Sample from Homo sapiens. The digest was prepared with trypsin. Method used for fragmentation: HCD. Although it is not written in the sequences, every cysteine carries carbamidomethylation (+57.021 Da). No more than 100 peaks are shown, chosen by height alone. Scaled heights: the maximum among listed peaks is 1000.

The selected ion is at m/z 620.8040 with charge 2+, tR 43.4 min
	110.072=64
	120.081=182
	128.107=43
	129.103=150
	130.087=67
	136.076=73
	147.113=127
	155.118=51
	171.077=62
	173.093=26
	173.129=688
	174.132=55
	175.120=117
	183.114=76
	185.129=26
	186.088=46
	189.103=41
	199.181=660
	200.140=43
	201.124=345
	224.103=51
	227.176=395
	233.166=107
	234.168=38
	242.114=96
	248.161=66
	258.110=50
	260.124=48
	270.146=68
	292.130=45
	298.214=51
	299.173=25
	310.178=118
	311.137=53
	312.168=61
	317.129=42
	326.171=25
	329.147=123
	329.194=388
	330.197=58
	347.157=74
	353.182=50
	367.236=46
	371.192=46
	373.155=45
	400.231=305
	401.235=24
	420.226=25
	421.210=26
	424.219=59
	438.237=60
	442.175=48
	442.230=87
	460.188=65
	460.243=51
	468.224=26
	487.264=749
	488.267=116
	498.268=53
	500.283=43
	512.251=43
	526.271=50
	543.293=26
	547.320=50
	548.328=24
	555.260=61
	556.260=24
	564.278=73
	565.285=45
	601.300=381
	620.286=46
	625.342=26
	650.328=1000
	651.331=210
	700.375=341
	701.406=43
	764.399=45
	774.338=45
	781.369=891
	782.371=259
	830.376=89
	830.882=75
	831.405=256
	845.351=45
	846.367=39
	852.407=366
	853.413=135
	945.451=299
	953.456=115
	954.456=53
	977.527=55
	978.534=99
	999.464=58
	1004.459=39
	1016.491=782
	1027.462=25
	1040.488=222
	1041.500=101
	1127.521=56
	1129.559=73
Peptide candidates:
- LSSTAMYSAPGR: 0.99
Theoretical neutral mass: 1239.5918 Da
Error: +1.3 ppm
Bond coverage: 10 of 11
Source protein: Proteasome subunit beta type-1 (PSMB1, P20618)
Residues: 2-13
Interpreted peaks: y6 650.328, y7 781.369, y5 487.264, a2 173.129, y3 329.194, y8 852.407, b2 201.124, y4 400.231, y7 iso1 782.371, y10 1040.488, y6 iso1 651.331, y8 iso1 853.413, y1 175.120, y5 iso1 488.267, y9 953.456, int(STA-H2O) 242.114, b5-H2O 442.230, b2-H2O 183.114, int(SSTA) 347.157, imm(Y) 136.076, b3-H2O 270.146, y11-H2O++ 555.260, y3-NH3 312.168, y3 iso1 330.197, y11 1127.521, a2 iso1 174.132, y9 iso1 954.456, b5 460.243, int(STA) 260.124, b4-H2O 371.192, int(TA) 173.093, y9-H2O++ 468.224, y4 iso1 401.235